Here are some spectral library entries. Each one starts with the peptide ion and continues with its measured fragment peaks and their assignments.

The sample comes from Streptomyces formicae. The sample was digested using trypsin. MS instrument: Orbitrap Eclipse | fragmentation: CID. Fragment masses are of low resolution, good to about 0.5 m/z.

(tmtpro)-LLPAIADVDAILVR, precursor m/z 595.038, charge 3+
175.04; 4 y1
199.09; 1
274.16; 39 y2
275.11; 8
300.15; 3
314.73; 4
350.24; 6
351.01; 1
354.99; 4
356.03; 4
357.08; 9
366.17; 2
387.25; 29 y3
388.25; 12
392.74; 5
393.25; 3 y7(2+)
393.72; 3
401.12; 2
406.43; 4
406.76; 35 b5(2+)
407.25; 23
407.75; 5
418.20; 2
441.90; 2
442.30; 22
442.81; 20
451.22; 11 y8(2+)
458.29; 2
468.15; 4
469.23; 2
474.20; 3
482.29; 4 y4-H2O
486.20; 5
486.76; 3
499.77; 22 b7(2+)
500.34; 40 y4
501.34; 9 y4 iso1
505.25; 2
530.42; 2
531.41; 17 b2
532.32; 4 b2 iso1
535.36; 2
535.91; 2
538.78; 2
542.76; 2 y10(2+)
543.26; 5
546.27; 3
548.89; 5
549.38; 36 b8(2+)
549.83; 34
550.31; 8
559.39; 4
567.25; 2
569.09; 2
571.38; 11 y5
572.46; 6
577.15; 5
577.49; 7
578.20; 8 y11(2+)
583.56; 1
586.27; 2
606.73; 2
607.21; 6
607.61; 2
633.82; 1
642.36; 18 b10(2+)
642.93; 32
643.48; 8
669.32; 1
682.33; 3
686.41; 41 y6
687.41; 26
688.10; 3
688.54; 2
690.31; 2
698.45; 2
698.84; 27 b11(2+)
699.38; 100
700.00; 31
700.56; 11
755.42; 33
755.95; 85 b12(2+)
756.54; 32
785.42; 8 y7
786.27; 5 y7 iso1
786.69; 3
804.92; 11 b13(2+)
805.55; 46
806.09; 9
806.51; 2
812.57; 11 b5
813.50; 6 b5 iso1
883.58; 2 b6
900.53; 19 y8
901.52; 20
902.39; 2
971.55; 11 y9
972.58; 12
998.64; 6 b7
999.61; 7
Estimated probability: 99%